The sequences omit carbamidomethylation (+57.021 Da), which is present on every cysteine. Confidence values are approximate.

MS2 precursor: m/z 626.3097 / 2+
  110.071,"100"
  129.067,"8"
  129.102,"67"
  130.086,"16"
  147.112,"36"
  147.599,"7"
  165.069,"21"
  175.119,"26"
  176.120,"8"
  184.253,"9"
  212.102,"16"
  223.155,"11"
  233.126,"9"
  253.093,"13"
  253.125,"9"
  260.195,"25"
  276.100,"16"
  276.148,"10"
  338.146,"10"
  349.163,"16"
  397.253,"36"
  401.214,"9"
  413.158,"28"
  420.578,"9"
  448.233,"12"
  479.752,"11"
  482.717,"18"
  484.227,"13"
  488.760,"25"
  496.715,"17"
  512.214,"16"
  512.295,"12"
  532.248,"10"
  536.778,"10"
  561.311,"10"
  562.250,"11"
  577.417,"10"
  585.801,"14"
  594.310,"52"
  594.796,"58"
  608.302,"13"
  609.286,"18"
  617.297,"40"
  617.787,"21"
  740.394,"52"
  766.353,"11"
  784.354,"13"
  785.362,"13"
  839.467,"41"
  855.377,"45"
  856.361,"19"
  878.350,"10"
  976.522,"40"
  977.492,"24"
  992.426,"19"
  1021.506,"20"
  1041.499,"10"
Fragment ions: 110.071 [imm. H], 129.102 [y1-H2O], 594.310 [p-CH4SO++], 740.394 [y6], 855.377 [b7], 839.467 [y7], 976.522 [y8], 617.297 [p-H2O++], 147.112 [y1], 397.253 [y3], 413.158 [b3], 488.760 [y8++], 260.195 [y2], 617.787 [p-NH3++], 992.426 [b8], 496.715 [b8++], 130.086 [y1-NH3], 276.100 [b2], 349.163 [b3-CH4SO], 212.102 [b2-CH4SO], 253.093 [internal DH], 448.233 [b4-CH4SO], 479.752 [y8-H2O++], 561.311 [b5-CH4SO]
Match: M[Oxidation]QHVIDDHLK
Reliability: very strong
Other contenders: nothing close
Modifications: oxidation on M1
Chemical formula: C53H86N16O17S
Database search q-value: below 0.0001
Residues the ladder does not order: M1-Q2, I5-D7

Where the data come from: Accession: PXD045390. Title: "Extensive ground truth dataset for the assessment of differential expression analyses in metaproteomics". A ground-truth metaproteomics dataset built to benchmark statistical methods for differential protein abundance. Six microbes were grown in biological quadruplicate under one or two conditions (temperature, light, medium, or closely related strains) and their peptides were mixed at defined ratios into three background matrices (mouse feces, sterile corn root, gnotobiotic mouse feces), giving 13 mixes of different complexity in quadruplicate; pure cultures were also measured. Cleavage enzyme: trypsin. How were the spectra acquired? On Orbitrap Exploris 480, using HCD.